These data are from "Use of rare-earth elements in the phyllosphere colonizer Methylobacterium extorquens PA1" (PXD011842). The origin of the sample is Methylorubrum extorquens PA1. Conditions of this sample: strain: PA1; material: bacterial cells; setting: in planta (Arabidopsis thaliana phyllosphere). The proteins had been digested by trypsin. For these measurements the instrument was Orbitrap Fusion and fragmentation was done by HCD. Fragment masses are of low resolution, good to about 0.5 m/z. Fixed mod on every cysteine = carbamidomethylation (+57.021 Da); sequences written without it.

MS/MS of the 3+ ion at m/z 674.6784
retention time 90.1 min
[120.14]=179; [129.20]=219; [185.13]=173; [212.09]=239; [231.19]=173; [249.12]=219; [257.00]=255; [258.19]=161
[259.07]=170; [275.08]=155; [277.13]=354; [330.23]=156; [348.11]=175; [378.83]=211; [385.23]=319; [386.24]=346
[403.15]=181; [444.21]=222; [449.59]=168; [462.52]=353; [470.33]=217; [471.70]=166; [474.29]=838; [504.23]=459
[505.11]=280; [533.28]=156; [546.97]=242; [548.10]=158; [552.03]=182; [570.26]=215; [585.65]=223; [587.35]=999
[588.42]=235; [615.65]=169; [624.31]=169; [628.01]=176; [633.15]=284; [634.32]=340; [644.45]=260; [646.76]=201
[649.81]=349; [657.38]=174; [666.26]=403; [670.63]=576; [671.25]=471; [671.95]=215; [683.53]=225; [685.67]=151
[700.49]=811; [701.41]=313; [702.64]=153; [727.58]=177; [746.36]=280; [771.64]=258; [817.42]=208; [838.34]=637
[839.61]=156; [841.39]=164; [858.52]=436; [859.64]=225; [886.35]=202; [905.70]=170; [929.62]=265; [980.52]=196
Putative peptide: EFAPGAYDELASAIIAQQK
Estimated probability: 99%
Chemical formula: C91H140N22O30
Monoisotopic mass: 2021.0106 Da
Precursor error: +1.4 ppm
Cleavages seen: 10 of 18
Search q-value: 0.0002
Measured neutral mass: 2021.013 Da
Peaks accounted for: {"120.14": "imm F", "249.12": "a2", "275.08": "y2", "277.13": "b2", "348.11": "b3", "385.23": "y3-H2O", "386.24": "y7^2 or y3-NH3", "403.15": "y3", "474.29": "y4", "587.35": "y5", "588.42": "y5 isotope", "700.49": "y6", "701.41": "y6 isotope", "771.64": "y7", "838.34": "y16^2", "858.52": "y8", "859.64": "y8 isotope", "929.62": "y9 or b18-H2O^2", "980.52": "b9"}